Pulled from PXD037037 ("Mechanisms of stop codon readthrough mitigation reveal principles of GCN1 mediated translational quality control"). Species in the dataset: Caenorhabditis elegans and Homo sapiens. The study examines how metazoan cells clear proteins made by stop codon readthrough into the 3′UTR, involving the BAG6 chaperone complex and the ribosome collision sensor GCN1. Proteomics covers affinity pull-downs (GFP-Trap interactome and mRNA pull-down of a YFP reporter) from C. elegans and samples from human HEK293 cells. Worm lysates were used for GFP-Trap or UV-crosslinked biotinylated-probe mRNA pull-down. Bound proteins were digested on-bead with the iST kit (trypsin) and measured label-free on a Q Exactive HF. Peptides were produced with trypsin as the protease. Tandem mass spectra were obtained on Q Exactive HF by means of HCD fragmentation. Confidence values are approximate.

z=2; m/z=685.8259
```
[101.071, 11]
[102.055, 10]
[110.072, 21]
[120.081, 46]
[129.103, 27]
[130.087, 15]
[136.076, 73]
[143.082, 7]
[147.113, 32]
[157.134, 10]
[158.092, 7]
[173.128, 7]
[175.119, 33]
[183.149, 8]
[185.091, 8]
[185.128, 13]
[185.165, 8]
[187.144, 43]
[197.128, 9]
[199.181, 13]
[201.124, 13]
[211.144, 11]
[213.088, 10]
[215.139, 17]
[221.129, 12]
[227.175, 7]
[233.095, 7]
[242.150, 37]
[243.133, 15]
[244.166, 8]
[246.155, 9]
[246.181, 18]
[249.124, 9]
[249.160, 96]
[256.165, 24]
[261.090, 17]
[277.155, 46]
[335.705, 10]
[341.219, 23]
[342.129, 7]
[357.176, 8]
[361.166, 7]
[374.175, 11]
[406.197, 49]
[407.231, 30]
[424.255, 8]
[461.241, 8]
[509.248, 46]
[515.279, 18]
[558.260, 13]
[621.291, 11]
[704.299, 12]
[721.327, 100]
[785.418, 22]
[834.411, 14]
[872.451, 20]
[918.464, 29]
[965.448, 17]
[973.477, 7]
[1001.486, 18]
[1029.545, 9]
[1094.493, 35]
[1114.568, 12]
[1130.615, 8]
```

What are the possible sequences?
#1 YIEMIPDNGRY, 0.99

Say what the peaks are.
| m/z | ion |
|---|---|
| 102.055 | immonium E |
| 136.076 | immonium Y |
| 249.160 | a2 |
| 277.155 | b2 |
| 361.166 | y6 2+ |
| 374.175 | int. IEM |
| 406.197 | b3 |
| 509.248 | y4 |
| 704.299 | y6-NH3 |
| 721.327 | y6 |
| 834.411 | y7 |
| 965.448 | y8 |
| 1094.493 | y9 |

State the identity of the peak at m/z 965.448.
m/z 965.448 is assigned as y8, that is, the last 8 residues (MIPDNGRY), charge 1+.

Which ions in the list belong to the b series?
b2 and b3.

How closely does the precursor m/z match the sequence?
A theoretical m/z of 685.8241 puts the error at +2.6 ppm.